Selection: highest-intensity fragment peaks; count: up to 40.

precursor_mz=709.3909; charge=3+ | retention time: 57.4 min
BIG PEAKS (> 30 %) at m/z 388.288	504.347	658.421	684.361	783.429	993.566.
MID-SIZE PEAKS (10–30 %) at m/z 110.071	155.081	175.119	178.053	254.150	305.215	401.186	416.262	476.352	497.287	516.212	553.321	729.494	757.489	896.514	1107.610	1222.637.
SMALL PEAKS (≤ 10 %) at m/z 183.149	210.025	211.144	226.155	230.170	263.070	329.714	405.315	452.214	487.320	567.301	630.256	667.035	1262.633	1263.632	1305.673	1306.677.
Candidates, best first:
* K[TMTpro]APGVM[Oxidation]DNPLVMHQLR (confidence 0.75)
* [TMTpro]-KAPGVM[Oxidation]DNPLVMHQLR (confidence 0.20)
Species: Mus musculus
Peak annotations under the best match: {"110.071": "immonium H", "155.081": "int(PG)", "175.119": "y1", "183.149": "int(PL-28)", "211.144": "int(PL)", "254.150": "int(PGV)", "263.070": "int(M[Oxidation]D)", "305.215": "tag ion", "329.714": "b4^2", "401.186": "int(PGVM[Oxidation])", "405.315": "a1", "416.262": "y3", "476.352": "a2", "487.320": "b2-17", "497.287": "y8^2", "504.347": "b2", "516.212": "int(PGVM[Oxidation]D)", "553.321": "y4", "567.301": "b8^2", "630.256": "int(PGVM[Oxidation]DN)", "658.421": "b4", "684.361": "y5", "729.494": "a5", "757.489": "b5", "783.429": "y6", "896.514": "y7", "993.566": "y8", "1107.610": "y9", "1222.637": "y10", "1305.673": "y11-64", "1306.677": "y11-64 iso1"}

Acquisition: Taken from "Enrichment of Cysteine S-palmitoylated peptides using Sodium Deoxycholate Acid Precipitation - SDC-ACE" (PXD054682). Species in the dataset: Acyrthosiphon pisum and Mus musculus. The study introduces SDC-ACE, an enrichment method for S-palmitoylated peptides based on their co-precipitation with sodium deoxycholate under acidic conditions. It is applied to mouse brain, to six mouse tissues compared by TMTpro labelling, and to brains of diabetic db/db mice versus wild type. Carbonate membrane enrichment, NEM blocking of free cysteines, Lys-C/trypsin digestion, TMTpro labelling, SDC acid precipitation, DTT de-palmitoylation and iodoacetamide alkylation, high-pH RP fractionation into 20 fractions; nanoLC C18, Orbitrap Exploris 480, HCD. Proteolytic enzyme: trypsin. Fragmentation used: HCD.